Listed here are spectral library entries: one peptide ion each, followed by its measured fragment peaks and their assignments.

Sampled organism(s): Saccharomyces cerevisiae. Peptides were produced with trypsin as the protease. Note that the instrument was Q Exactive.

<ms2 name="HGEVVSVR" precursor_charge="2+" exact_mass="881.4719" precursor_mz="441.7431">
<masses>110.071 745.417 158.964 195.087 559.356 175.119 86.097 460.286 329.389 161.660 84.081</masses>
<heights>100.0 47.9 18.9 17.7 7.4 6.6 6.3 5.3 4.9 4.8 4.8</heights>
<ann>"immonium H" "y7" "" "b2" "y5" "y1" "" "y4" "" "" ""</ann>
</ms2>
Confidence in the match: secure, 99%